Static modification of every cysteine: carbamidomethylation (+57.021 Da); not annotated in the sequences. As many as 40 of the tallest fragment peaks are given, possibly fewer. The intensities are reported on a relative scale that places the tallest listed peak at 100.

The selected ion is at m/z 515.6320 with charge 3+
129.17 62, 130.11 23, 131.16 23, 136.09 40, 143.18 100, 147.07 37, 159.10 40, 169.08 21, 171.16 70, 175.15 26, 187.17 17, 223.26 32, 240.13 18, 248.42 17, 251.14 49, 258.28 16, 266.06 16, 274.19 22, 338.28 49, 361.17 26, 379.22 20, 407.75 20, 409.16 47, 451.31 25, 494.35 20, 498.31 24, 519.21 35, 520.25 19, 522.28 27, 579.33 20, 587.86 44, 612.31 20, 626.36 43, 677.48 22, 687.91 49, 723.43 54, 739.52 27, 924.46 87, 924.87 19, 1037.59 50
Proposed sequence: VASLHLGQLGAHLTK
ID confidence: 99%
Modifications: none | Calculated mass: 1543.8835 Da | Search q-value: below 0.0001 | From protein: Adenosylhomocysteinase (AB1Y20_002064, A0AB34J6W0) | Residues: 844-858 | Observed mass: 1543.874 Da | Order not fixed by the main ion series: G7-Q8, G10-A11, L13-T14
Ion assignments: 147.07 y(1) +K | 361.17 y(3) +LT | 498.31 y(4) +H | 626.36 y(6) +GA | 739.52 y(7) +L | 924.46 y(9) +GQ | 1037.59 y(10) +L | 519.21 y(10)^2 | 587.86 y(11)^2 +H | 687.91 y(13)^2 +SL | 723.43 y(14)^2 +A | 171.16 b(2) +VA | 258.28 b(3) +S | 129.17 y(1)-H2O | 240.13 b(3)-H2O | 451.31 b(9)-H2O^2 | 143.18 a(2) | 579.33 y(11)-NH3^2 or y(11)-H2O^2

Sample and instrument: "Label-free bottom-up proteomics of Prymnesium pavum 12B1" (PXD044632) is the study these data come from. Organism: Prymnesium parvum. Sample conditions: strain: 12B1; material: lyophilized cell pellet; extract: tryptic peptides (urea/SDS lysate). Protease used: trypsin. Acquired on Orbitrap Fusion with HCD. The fragment scans are low resolution (about ±0.5 m/z).